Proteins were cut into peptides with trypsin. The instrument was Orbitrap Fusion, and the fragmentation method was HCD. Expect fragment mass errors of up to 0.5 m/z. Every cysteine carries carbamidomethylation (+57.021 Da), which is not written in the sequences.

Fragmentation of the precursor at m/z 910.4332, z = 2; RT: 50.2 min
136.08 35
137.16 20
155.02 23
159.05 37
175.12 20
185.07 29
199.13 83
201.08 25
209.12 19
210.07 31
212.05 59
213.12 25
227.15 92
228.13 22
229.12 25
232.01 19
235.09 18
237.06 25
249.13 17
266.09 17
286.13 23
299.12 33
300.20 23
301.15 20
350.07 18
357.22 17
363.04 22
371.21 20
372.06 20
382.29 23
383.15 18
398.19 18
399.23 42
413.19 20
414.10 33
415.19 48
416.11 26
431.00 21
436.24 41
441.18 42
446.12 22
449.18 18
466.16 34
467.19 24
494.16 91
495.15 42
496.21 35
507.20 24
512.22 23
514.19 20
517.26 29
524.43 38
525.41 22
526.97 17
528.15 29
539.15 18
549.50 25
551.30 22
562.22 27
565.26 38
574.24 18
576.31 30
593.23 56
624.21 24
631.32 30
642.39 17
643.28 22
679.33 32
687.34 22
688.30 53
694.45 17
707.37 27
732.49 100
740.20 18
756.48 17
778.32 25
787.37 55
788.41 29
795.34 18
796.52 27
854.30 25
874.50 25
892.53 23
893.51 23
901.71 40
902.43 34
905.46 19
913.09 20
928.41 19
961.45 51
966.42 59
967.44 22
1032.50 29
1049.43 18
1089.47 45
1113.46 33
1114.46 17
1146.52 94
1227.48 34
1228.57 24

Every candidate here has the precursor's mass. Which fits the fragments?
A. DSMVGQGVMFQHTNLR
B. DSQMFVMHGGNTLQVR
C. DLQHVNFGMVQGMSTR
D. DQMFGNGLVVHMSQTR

Option C. Match counts for b and y ions: 3 for A, 3 for B, 16 for C and 2 for D.

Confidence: 99%
Peaks accounted for: y1 = 175.12 | a2 = 201.08 | b2 = 229.12 | b3 = 357.22 | y3 = 363.04 | y4 or b4 = 494.16 | y5 = 551.30 | b5-NH3 = 576.31 | b5 = 593.23 | y6 = 679.33 | b6 = 707.37 | y13^2+ = 732.49 | y7 = 778.32 | y14^2+ = 796.52 | b7 = 854.30 | prec-H2O^2+ = 901.71 | y9 = 966.42 | y9 isotope = 967.44 | y10 = 1113.46 | y10 isotope = 1114.46 | y11 = 1227.48 | y11 isotope = 1228.57